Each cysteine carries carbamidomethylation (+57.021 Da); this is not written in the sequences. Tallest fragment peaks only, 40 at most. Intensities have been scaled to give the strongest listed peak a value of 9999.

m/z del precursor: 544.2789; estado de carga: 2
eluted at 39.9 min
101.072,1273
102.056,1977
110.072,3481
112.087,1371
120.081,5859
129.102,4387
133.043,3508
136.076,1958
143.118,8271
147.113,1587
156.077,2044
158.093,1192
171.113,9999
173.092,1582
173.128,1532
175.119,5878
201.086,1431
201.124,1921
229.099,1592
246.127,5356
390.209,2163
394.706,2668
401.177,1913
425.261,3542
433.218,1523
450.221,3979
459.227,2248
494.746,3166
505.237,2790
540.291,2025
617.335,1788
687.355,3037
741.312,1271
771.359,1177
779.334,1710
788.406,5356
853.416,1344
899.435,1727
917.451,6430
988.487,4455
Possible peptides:
* VAETFDHLR (0.99)
Modifications: none; Formula: C48H74N14O15; Calculated mass: 1086.5458 Da; Matched intensity: 66%; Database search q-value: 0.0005; Precursor neutral mass: 1086.543 Da; Order not shown by the fragments: H7-L8
Assignments: 102.056 [immonium E] | 110.072 [immonium H] | 112.087 [immonium R-NH3] | 120.081 [immonium F] | 143.118 [a2] | 158.093 [y1-NH3] | 171.113 [b2] | 173.092 [internal AE-CO] | 175.119 [y1] | 201.086 [internal AE] | 394.706 [y6²⁺] | 425.261 [y3] | 450.221 [y7-H2O²⁺] | 459.227 [y7²⁺] | 494.746 [y8²⁺] | 540.291 [y4] | 687.355 [y5] | 788.406 [y6] | 899.435 [y7-H2O] | 917.451 [y7] | 988.487 [y8]

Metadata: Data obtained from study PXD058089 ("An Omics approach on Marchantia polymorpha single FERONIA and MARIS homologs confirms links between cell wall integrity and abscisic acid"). Source species: Marchantia polymorpha. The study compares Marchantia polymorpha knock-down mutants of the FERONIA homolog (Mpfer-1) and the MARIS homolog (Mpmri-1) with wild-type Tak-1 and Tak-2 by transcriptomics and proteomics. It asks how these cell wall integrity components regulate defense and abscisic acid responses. Conditions of this sample: run type: fraction series; material: thallus with rhizoids; pooled conditions: Tak-1, Tak-2, Mpfer-1, Mpmri-1; extract: strong cation exchange fractionation; fraction: SCX fraction 8. Digested with trypsin. The instrument was Q Exactive Plus, and the fragmentation method was HCD.